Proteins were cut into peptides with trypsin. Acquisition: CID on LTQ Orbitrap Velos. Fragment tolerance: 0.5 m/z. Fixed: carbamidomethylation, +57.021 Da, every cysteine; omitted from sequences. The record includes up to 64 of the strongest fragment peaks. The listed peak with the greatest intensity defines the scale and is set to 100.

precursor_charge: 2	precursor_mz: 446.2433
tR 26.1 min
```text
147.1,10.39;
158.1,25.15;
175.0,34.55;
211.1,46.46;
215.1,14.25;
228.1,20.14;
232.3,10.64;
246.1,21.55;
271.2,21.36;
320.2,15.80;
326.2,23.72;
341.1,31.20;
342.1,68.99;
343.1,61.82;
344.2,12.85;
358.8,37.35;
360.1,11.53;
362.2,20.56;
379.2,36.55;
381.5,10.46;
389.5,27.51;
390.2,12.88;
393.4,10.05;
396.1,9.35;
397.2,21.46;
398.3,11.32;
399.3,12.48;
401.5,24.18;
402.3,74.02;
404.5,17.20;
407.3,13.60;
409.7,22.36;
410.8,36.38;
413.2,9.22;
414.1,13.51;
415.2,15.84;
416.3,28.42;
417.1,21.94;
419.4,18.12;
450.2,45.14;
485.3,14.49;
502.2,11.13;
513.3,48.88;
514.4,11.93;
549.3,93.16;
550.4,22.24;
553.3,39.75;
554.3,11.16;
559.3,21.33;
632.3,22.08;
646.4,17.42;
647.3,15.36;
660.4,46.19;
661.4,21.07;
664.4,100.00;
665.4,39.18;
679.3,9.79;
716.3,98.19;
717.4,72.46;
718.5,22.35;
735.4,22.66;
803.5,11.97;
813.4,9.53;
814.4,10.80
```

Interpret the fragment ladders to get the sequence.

The neutral mass of the precursor (m/z 446.2433, 2+) is 890.472 Da.

The y-ion series, read from the C-terminus, with a start of 19.018 (water plus a proton):
y1 175.0: +156.0 = R
y2 232.3: +57.3 = G
y3 379.2: +146.9 = F
y4 450.2: +71.0 = A
y5 549.3: +99.1 = V
y6 664.4: +115.1 = D
Interval from the last y ion to the full peptide (MH+): 227.1 = perhaps A + R, or K/Q + V, or L/I + N (order unknown)

Here is the b series, read from the N-terminus and starting from a proton (1.007):
b2 228.1: +227.1 = perhaps A + R, or K/Q + V, or L/I + N (order unknown)
b? 513.3: +285.2 = perhaps E + R, or V + W (order unknown)
b? 660.4: +147.1 = F
Last b -> MH+ - H2O (whole peptide): 213.1 = perhaps G + R, or N + V (order unknown)

Sequence with mass gaps: <227.1>DVAFGR.

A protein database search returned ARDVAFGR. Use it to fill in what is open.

Gap 227.1 -> AR (227.138)
Calculated mass 890.472 Da; observed 890.472 Da.

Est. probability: 0.99
Marked peaks: 158.1 is y1-17, 175.0 is y1, 211.1 is b2-17, 215.1 is y2-17, 228.1 is b2, 232.3 is y2, 326.2 is b3-17, 362.2 is y3-17, 379.2 is y3, 410.8 is y7^2, 450.2 is y4, 513.3 is b5, 514.4 is b5 13C, 549.3 is y5, 550.4 is y5 13C, 646.4 is y6-18, 660.4 is b6, 661.4 is b6 13C, 664.4 is y6, 665.4 is y6 13C